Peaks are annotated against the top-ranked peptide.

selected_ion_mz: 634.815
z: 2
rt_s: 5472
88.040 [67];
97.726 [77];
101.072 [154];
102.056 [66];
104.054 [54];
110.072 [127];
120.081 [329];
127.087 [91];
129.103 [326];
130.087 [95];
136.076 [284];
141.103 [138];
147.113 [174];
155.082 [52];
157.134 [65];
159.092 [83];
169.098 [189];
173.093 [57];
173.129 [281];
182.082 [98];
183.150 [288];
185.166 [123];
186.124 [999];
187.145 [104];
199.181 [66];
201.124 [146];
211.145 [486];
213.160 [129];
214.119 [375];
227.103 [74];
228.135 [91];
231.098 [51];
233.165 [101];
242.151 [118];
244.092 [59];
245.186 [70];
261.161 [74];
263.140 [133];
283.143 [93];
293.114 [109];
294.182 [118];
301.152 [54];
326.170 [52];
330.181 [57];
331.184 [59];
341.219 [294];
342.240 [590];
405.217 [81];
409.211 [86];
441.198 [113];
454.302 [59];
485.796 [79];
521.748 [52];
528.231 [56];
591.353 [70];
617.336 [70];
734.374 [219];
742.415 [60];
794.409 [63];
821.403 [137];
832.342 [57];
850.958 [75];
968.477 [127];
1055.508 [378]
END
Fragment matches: y1 +K (147.113) | y2 +F (294.182) | y3 +D (409.211) | y6 +PEV (734.374) | y7 +S (821.403) | y8 +F (968.477) | y9 +S (1055.508) | b2 +NV (214.119) | b3 +S (301.152) | y1-H2O (129.103) | y1-NH3 (130.087) | b3-H2O (283.143) | a2 (186.124) | internal PEV (326.170) | internal PEVD (441.198) | imm(D) (88.040) | imm(E) (102.056) | imm(F) (120.081)
Top candidate: NVSFSPEVDFK
Confidence: secure, 99%
Mods: none
Theoretical neutral mass: 1267.6085 Da
Explained intensity: 40%
Bonds covered: 7 of 10
Precursor neutral mass: 1267.615 Da

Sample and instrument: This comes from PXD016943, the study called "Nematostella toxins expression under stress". Species: Nematostella vectensis. The sample: material: whole polyps (3 females pooled); strain: North Carolina population; treatment: control (20 °C, normal conditions). Digestion was done with trypsin. Instrument: Q Exactive, HCD.